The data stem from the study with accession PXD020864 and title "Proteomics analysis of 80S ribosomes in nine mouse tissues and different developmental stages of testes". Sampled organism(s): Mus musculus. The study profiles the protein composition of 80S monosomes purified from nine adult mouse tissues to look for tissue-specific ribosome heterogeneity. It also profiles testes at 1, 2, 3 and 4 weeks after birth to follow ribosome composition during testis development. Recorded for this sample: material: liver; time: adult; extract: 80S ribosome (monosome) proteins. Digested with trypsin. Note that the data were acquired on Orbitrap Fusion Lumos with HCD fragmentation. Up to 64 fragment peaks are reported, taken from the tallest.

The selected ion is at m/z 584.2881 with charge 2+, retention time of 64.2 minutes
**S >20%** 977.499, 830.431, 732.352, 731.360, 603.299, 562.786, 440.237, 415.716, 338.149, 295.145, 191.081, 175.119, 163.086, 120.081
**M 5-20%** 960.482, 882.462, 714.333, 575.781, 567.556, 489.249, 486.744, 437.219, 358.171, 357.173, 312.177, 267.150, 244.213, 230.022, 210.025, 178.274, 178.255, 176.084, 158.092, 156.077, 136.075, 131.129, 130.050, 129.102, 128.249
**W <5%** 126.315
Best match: (carb)-FFVQYQHR
Estimated probability: 90%
Lower-ranked matches: none in contention
PTMs: carbamylation on the N-terminus; Elemental formula: C55H74N16O13; Matched intensity: 67%; Backbone bonds with an ion: 7 of 7
Assigned peaks:
m/z 120.081: imm(F)
m/z 136.075: imm(Y)
m/z 158.092: y1-NH3
m/z 163.086: a1
m/z 175.119: y1
m/z 191.081: b1
m/z 312.177: y2
m/z 338.149: b2
m/z 415.716: y6++
m/z 437.219: b3
m/z 440.237: y3
m/z 489.249: y7++
m/z 575.781: precursor-NH3++
m/z 603.299: y4
m/z 714.333: y5-NH3
m/z 731.360: y5
m/z 830.431: y6
m/z 977.499: y7